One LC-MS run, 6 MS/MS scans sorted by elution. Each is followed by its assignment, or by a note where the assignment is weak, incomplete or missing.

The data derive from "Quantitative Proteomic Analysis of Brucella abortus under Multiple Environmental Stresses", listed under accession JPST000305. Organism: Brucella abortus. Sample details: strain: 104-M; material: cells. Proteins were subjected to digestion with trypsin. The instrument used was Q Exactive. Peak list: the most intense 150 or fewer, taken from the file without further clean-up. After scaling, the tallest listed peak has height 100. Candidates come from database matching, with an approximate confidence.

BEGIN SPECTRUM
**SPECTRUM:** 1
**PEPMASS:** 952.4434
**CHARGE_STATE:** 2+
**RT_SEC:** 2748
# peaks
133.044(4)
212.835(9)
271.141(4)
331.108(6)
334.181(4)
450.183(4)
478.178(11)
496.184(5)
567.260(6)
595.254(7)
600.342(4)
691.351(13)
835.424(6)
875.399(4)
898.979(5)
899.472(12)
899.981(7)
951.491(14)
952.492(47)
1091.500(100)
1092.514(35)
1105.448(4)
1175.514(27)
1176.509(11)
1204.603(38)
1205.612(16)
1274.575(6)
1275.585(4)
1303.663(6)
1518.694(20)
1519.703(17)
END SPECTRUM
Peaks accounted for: 271.14 = b3 | 600.34 = y5 | 875.40 = y7 | 1175.51 = y10 | 1176.51 = y10 13C | 1274.58 = y11 | 1275.59 = y11 13C | 1518.69 = y13 | 1519.70 = y13 13C
Peptide call: QAANPFVANDC[+57.0215]DLSPQR picked at isotope +1
Estimated confidence: high, 85%

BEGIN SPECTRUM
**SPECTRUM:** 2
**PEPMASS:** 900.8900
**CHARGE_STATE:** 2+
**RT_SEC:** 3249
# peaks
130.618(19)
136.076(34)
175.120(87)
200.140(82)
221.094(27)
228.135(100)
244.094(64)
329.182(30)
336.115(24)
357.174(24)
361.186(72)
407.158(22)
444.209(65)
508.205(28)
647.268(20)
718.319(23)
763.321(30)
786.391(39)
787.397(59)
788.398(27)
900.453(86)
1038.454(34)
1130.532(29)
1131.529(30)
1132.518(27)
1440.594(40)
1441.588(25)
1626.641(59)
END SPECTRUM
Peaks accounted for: no ion series assigned
Peptide call: no reliable match

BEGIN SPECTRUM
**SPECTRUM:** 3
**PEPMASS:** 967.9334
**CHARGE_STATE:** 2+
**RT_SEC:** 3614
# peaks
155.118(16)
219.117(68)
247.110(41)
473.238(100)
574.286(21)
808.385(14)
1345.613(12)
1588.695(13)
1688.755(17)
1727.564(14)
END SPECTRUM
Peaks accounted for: 219.12 = a2 | 247.11 = b2 | 473.24 = y4 | 574.29 = y5 | 808.39 = y7 | 1688.76 = y15
Peptide call: M[+15.9949]VTN[+0.9840]GAYMLESFTPNDK
Estimated confidence: high, 85%

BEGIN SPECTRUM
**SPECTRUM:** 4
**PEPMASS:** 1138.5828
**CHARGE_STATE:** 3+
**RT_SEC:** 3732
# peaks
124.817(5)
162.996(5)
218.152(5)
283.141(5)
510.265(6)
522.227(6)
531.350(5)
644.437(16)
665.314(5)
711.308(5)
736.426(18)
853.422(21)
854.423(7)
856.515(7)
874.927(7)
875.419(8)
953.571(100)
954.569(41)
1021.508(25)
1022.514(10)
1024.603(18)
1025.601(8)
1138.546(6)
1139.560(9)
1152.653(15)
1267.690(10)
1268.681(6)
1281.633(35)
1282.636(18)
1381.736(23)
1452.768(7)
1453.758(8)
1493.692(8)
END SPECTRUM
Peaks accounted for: 218.15 = y2 | 283.14 = internal PNA | 531.35 = y5 | 644.44 = y6 | 853.42 = b8 | 854.42 = b8 13C | 856.52 = y8 | 874.93 = b17(2+) | 953.57 = y9 | 954.57 = y9 13C | 1021.51 = b10 | 1022.51 = b10 13C | 1024.60 = y10 | 1025.60 = y10 13C | 1152.65 = y12 | 1267.69 = y13 | 1281.63 = b12 | 1282.64 = b12 13C | 1381.74 = y14 | 1452.77 = y15
Peptide call: AALPTDHFPAPYPNANAAAAANN[+0.9840]GAAPPDLSLIAK
Estimated confidence: high, 90%

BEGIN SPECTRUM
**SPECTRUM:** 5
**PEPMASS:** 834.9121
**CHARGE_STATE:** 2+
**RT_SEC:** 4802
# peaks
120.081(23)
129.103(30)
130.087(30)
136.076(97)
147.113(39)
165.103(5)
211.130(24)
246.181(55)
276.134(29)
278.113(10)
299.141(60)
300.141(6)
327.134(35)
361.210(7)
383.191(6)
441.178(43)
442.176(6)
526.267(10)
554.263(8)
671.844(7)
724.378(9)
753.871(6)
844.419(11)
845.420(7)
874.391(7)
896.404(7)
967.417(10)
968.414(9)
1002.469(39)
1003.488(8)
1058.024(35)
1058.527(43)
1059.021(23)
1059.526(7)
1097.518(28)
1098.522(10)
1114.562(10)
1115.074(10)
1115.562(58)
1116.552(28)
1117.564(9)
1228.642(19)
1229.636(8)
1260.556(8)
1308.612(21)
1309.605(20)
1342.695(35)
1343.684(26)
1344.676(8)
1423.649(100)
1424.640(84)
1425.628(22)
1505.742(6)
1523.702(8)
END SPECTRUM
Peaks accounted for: 129.10 = y1-H2O | 130.09 = y1-NH3 | 136.08 = imm. Y | 147.11 = y1 | 246.18 = y2 | 278.11 = internal YN | 299.14 = a2 | 300.14 = a2 13C | 327.13 = b2 | 361.21 = y3 | 441.18 = b3 | 526.27 = a4 | 554.26 = b4 | 671.84 = y11(2+) | 724.38 = y6 | 1002.47 = y8 | 1115.56 = y9 | 1228.64 = y10 | 1229.64 = y10 13C | 1308.61 = b10 | 1309.61 = b10 13C | 1342.70 = y11 | 1423.65 = b11 | 1424.64 = b11 13C | 1505.74 = y12
Peptide call: YYNIIYDLIDDVK and a sodium ion in place of a proton (+21.982 Da), position not fixed by the fragments
Estimated confidence: high, 90%

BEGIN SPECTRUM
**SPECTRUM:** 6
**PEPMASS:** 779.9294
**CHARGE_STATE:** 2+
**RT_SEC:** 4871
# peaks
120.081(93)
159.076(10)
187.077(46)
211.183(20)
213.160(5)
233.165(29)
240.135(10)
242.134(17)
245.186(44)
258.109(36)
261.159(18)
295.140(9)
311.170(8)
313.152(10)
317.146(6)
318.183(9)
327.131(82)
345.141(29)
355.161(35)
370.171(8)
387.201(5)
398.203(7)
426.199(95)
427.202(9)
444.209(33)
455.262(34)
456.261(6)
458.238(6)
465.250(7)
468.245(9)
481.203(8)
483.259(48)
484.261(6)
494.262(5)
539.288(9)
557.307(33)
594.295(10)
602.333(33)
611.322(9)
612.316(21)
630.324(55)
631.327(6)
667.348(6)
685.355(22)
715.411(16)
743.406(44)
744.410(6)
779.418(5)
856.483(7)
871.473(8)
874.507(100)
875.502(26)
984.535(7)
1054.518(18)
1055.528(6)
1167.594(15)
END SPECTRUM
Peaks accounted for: 120.08 = imm. F | 159.08 = a2 | 213.16 = internal VL | 233.17 = internal LF-CO | 245.19 = y2 | 258.11 = b3 | 261.16 = internal LF | 313.15 = internal PGSA | 317.15 = a4 | 318.18 = internal GLF | 327.13 = b4-H2O | 345.14 = b4 | 370.17 = internal QPGS | 426.20 = b5-H2O | 427.20 = b5-H2O 13C | 444.21 = b5 | 483.26 = internal PGSAGL | 484.26 = internal PGSAGL 13C | 539.29 = b6-H2O | 667.35 = b7-H2O | 685.36 = b7 | 874.51 = y9 | 1054.52 = b12 | 1055.53 = b12 13C | 1167.59 = b13
Peptide call: DAASVLQPGSAGLFLL
Estimated confidence: high, 90%